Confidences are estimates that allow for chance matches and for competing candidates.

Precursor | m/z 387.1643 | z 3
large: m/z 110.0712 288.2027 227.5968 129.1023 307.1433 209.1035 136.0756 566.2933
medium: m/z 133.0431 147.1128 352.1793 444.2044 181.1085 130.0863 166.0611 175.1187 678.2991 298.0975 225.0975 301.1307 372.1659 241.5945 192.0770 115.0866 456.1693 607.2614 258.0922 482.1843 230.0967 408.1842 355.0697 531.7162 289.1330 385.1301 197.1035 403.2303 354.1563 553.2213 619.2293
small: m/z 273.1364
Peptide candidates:
#1 PC[Carbamidomethyl]SHAYHC[Carbamidomethyl]K: 0.99
Modifications: carbamidomethylation on C2 and carbamidomethylation on C8
Formula: C48H70N16O14S2
Monoisotopic mass: 1158.4699 Da
Share of listed intensity explained: 70%
Bond coverage: 8 of 8
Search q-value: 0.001
Protein: E3 ubiquitin-protein ligase RNF13 (RNF13, O43567)
Protein positions: 257-265
Taxon: Homo sapiens
Neutral mass: 1158.471 Da
Stretches of unproven order: none
Fragment assignments:
H immonium: 110.0712
y1-H2O: 129.1023
y2: 307.1433
internal HA: 209.1035
Y immonium: 136.0756
C(cam) immonium: 133.0431
y1: 147.1128
y3: 444.2044
internal HA-CO: 181.1085
y1-NH3: 130.0863
y5: 678.2991
internal HC[Carbamidomethyl]: 298.0975
internal SH: 225.0975
internal YH: 301.1307
internal HAY: 372.1659
b4 2+: 241.5945
internal C[Carbamidomethyl]SHA: 456.1693
y4: 607.2614
b2: 258.0922
b4: 482.1843
a2: 230.0967
y6 2+: 408.1842
y8 2+: 531.7162
y2-H2O: 289.1330
internal C[Carbamidomethyl]SH: 385.1301
internal SH-CO: 197.1035
b5: 553.2213
internal YH-CO: 273.1364

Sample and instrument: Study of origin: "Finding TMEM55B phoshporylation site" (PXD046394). Sample origin: Homo sapiens. Proteins were proteolysed with trypsin. Peptides were fragmented with HCD and the spectra were recorded on Orbitrap Fusion Lumos.